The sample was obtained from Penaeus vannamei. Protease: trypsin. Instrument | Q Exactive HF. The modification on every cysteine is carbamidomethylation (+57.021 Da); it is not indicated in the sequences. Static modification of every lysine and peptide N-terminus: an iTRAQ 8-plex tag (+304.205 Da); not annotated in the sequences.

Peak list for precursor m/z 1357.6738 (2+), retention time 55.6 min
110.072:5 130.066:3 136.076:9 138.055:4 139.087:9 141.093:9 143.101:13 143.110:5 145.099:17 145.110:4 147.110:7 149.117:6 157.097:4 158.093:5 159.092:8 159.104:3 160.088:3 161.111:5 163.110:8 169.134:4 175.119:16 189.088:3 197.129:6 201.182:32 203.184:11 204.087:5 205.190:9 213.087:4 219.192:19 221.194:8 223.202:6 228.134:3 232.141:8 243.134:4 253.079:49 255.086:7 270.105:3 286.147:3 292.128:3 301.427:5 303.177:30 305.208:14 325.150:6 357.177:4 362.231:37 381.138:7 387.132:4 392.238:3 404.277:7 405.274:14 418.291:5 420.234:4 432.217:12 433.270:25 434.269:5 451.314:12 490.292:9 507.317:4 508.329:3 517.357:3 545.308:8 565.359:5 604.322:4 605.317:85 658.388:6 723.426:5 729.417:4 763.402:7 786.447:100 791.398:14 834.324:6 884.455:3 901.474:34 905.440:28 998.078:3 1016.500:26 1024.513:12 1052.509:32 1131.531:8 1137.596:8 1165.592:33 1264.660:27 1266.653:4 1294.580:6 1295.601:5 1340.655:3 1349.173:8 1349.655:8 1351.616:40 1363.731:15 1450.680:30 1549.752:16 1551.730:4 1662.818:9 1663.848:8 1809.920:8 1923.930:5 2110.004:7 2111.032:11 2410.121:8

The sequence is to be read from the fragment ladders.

The precursor m/z of 1357.6738 at charge 2+ translates to a neutral mass of 2713.333 Da.

y series, C-terminal residue first, counted from water plus a proton (19.018):
y1 175.119: +156.101 = R
y2 232.141: +57.022 = G
y3 303.177: +71.036 = A
y4 432.217: +129.040 = E
y5 545.308: +113.091 = L/I
y6 658.388: +113.080 = L/I
y7 729.417: +71.029 = A
y8 786.447: +57.030 = G
y9 901.474: +115.027 = D
y10 1016.500: +115.026 = D
y11 1131.531: +115.031 = D
y12 1294.580: +163.049 = Y
y13 1351.616: +57.036 = G
y14 1450.680: +99.064 = V
y15 1549.752: +99.072 = V
y16 1662.818: +113.066 = L/I
y18 1923.930: +261.112 = possibly F + N (order not shown)
y19 2110.004: +186.074 = W
From the final y ion to the whole peptide (MH+): 604.34 = possibly H + Y, or N + W, after taking off the terminal +304.21 (order not shown)

b-ion ladder, read starting at the N-terminus, from a single proton (1.007):
b1 362.231: +361.224 = G with the terminal +304.21
b2 433.270: +71.039 = A
b3 490.292: +57.022 = G
b4 605.317: +115.025 = D
b5 791.398: +186.081 = W
b6 905.440: +114.042 = N
b7 1052.509: +147.069 = F
b8 1165.592: +113.083 = L/I
b9 1264.660: +99.068 = V
b10 1363.731: +99.071 = V

Calculated mass 2713.329 Da; matched peptide GAGDWNFLVVGYDDDGALLEAGR. The ladders do not distinguish L from I.

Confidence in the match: 0.99
Assigned peaks: imm(Y) at 136.076 | int(VG) at 157.097 | y1-NH3+ at 158.093 | imm(W) at 159.092 | y1+ at 175.119 | y2+ at 232.141 | int(LE) at 243.134 | y3-NH3+ at 286.147 | y3+ at 303.177 | int(DGAL) at 357.177 | b1+ at 362.231 | a2+ at 405.274 | y4+ at 432.217 | b2+ at 433.270 | b3+ at 490.292 | y5+ at 545.308 | b4+ at 605.317 | y6+ at 658.388 | y7+ at 729.417 | a5+ at 763.402 | y8+ at 786.447 | b5+ at 791.398 | y9-NH3+ at 884.455 | y9+ at 901.474 | b6+ at 905.440 | y10+ at 1016.500 | a7+ at 1024.513 | b7+ at 1052.509 | y11+ at 1131.531 | a8+ at 1137.596 | b8+ at 1165.592 | b9+ at 1264.660 | y12+ at 1294.580 | y13+ at 1351.616 | b10+ at 1363.731 | y14+ at 1450.680 | y15+ at 1549.752 | y16+ at 1662.818 | y17+ at 1809.920 | y18+ at 1923.930 | y19+ at 2110.004